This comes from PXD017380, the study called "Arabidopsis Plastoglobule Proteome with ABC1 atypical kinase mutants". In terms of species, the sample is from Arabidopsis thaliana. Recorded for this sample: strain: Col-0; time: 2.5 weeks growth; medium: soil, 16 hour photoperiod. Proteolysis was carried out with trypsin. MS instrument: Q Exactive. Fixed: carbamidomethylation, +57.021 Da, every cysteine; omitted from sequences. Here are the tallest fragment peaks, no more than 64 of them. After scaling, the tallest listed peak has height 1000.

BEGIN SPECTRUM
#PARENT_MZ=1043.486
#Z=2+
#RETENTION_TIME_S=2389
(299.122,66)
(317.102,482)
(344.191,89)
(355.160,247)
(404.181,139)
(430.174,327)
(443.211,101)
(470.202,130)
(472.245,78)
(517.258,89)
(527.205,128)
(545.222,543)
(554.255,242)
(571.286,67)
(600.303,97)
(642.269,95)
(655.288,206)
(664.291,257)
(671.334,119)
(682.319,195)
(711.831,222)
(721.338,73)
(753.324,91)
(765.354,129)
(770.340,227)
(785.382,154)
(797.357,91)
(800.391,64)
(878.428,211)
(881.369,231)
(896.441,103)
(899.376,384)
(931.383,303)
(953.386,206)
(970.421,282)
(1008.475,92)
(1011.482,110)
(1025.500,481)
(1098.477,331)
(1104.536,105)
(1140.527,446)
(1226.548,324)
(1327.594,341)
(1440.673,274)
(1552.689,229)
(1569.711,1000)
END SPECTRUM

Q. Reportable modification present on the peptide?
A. No, nothing to report.

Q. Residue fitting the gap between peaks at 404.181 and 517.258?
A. Subtraction gives 113.077, which matches the residue mass of leucine or isoleucine (L/I) (113.084).

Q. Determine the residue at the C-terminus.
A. Asparagine, symbol N.

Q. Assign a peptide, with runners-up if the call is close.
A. NSDIDPQEAQQTLEIAEAN (confidence 99%)

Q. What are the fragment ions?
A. y4 404.181, internal QTLE 472.245, y5 517.258, b5-18 527.205, b5 545.222, b6 642.269, internal PQEAQQ 682.319, b7-17 753.324, b7 770.340, b8-18 881.369, b8 899.376, b9-17 953.386, b9 970.421, b10 1098.477, b11 1226.548, b12 1327.594, b13 1440.673, b14-17 1552.689, b14 1569.711

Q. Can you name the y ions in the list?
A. y4 and y5.